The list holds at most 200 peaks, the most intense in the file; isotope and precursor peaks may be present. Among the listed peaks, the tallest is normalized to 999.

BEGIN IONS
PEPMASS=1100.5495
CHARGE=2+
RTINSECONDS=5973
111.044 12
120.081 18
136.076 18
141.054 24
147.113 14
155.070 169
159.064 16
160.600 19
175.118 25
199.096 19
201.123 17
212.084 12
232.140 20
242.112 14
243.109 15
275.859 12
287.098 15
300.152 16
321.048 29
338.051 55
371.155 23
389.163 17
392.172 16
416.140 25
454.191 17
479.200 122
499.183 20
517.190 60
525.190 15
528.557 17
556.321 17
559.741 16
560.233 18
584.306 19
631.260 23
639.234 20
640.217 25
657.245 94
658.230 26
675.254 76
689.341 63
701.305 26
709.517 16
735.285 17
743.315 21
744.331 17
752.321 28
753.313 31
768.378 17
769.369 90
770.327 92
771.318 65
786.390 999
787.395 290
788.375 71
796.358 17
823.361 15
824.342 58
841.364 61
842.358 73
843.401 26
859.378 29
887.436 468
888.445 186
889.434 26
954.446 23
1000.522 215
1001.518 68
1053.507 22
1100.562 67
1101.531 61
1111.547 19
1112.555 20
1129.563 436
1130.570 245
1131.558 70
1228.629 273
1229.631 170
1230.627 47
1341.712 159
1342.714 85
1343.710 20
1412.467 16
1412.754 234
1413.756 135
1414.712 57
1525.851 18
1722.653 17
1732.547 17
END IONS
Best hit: SATEGNDIALVEITPPISC[+57.0215]GR (secure, 99%)
Modifications: carbamidomethylation on C19
Theoretical neutral mass: 2199.0841 Da
Mass error: +0.1 ppm
Matched intensity: 80%
From protein: Acrosin (ACR, P10323)
Species: Homo sapiens
Order taken from the database: S1-E4, G5-N6, P16-I17
Matched peaks: {"786.390": "y7", "887.436": "y8", "1129.563": "y10", "787.395": "y7 13C", "1228.629": "y11", "1130.570": "y10 13C", "1412.754": "y13", "1000.522": "y9", "888.445": "y8 13C", "1229.631": "y11 13C", "1341.712": "y12", "1413.756": "y13 13C", "479.200": "y4", "657.245": "b7-H2O", "770.327": "b8-H2O", "769.369": "y7-NH3", "1342.714": "y12 13C", "675.254": "b7", "842.358": "b9-NH3", "1001.518": "y9 13C", "771.318": "b8-NH3", "689.341": "y6", "841.364": "b9-H2O", "1414.712": "b14", "1230.627": "y11 13C2", "859.378": "b9", "658.230": "b7-NH3", "175.118": "y1", "416.140": "int(EGND)", "371.155": "b4-H2O", "954.446": "b10-H2O", "1053.507": "b11-H2O", "232.140": "y2", "1112.555": "y10-NH3", "1343.710": "y12 13C2", "1111.547": "y10-H2O", "560.233": "b6", "1525.851": "y14", "768.378": "y7-H2O", "389.163": "b4", "201.123": "int(IS)", "392.172": "y3", "300.152": "int(DIA)", "287.098": "int(GND)", "242.112": "b3-H2O"}

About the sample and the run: The biological material was derived from Homo sapiens. Sample conditions: material: ejaculated spermatozoa. Method used for fragmentation: HCD.